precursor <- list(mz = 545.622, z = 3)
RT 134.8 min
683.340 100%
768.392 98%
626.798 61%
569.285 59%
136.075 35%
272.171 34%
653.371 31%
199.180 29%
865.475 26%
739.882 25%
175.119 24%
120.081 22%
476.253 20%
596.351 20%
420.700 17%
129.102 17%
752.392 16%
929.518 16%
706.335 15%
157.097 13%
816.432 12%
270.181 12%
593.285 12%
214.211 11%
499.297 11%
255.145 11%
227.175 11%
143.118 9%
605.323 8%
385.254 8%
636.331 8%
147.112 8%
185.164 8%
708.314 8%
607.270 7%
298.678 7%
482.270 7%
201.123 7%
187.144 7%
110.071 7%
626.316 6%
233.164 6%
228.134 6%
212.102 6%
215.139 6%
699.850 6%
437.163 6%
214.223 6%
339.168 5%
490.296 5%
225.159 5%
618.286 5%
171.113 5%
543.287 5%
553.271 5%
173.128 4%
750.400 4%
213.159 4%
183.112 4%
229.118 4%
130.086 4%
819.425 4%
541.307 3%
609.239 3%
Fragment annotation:
129.102  a_2
136.075  imm(Y)
143.118  internal GI-CO
157.097  b_2
171.113  internal GI
175.119  y_1
199.180  internal IL-CO
201.123  internal LD-CO
212.102  internal PN
227.175  internal IL
228.134  internal NI
229.118  internal LD
255.145  y_2-NH3
270.181  b_3
272.171  y_2
298.678  y_5²⁺
385.254  y_3
437.163  internal LDAD(+21.98)
482.270  y_4-NH3
499.297  y_4
569.285  y_10²⁺
596.351  y_5
618.286  y_11-NH3²⁺
626.798  y_11²⁺
653.371  y_6
683.340  y_12²⁺
706.335  b_7
739.882  y_13²⁺
768.392  y_14²⁺
816.432  y_7
819.425  b_8
929.518  y_8
Suggested sequence: VGILDADIYGPNIPR and a sodium ion in place of a proton (+21.982 Da), position not fixed by the fragments (0.65); else VGLLDADIYGPNIPR with a sodium ion in place of a proton (+21.982 Da); the site is not settled (0.20)
The I/L forms fit the peaks equally well.
Measured neutral mass: 1633.844 Da

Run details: The digestion used trypsin.